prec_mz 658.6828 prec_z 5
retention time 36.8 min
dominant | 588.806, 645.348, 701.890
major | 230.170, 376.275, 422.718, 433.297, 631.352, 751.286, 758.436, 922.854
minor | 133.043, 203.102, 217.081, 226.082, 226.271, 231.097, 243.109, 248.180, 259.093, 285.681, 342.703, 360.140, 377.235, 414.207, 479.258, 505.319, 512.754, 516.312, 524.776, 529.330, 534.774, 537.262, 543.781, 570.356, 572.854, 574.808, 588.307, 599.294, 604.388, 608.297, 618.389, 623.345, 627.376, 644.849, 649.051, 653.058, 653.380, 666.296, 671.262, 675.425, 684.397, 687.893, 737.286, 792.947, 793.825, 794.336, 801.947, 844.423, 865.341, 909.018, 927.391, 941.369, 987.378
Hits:
  [TMT6plex]-FC[Carbamidomethyl]EC[Carbamidomethyl]DDREC[Carbamidomethyl]IDDETEEIC[Carbamidomethyl]GGHGK[TMT6plex] (99%)
Formula: C126[13C]8H207N35[15N]2O51S4
Calculated mass: 3288.3834 Da
Precursor error: -1.7 ppm
Intensity explained: 40%
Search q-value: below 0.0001
Organism: Homo sapiens
Neutral mass: 3288.378 Da
Order not fixed by the main ion series: E3-D5, D6-C9, I10-D11
Fragment assignments:
  376.275 y1 +K[TMT6plex]
  433.297 y2 +G
  570.356 y3 +H
  285.681 y3^2+
  627.376 y4 +G
  684.397 y5 +G
  342.703 y5^2+
  844.423 y6 +C[Carbamidomethyl]
  422.718 y6^2+
  479.258 y7^2+ +I
  543.781 y8^2+ +E
  608.297 y9^2+ +E
  377.235 b1 +[TMT6plex]-F
  537.262 b2 +C[Carbamidomethyl]
  941.369 b5 +EC[Carbamidomethyl]D
  751.286 b9^2+
  865.341 b11^2+ +ID
  922.854 b12^2+ +D
  987.378 b13^2+ +E
  414.207 y6-17^2+
  534.774 y8-18^2+
  599.294 y9-18^2+
  360.140 ETE internal
  133.043 immonium C(cam)
  230.170 cleaved tag

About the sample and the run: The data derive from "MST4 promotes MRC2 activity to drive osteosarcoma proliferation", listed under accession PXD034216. Organism(s): Homo sapiens. Experimental condition: strain: SaOS-2; material: osteosarcoma cells; tmt mix: MST4 overexpression and empty vector control, three replicates each. The protein sample was treated with trypsin for digestion. For these measurements the instrument was Orbitrap Fusion and fragmentation was done by HCD.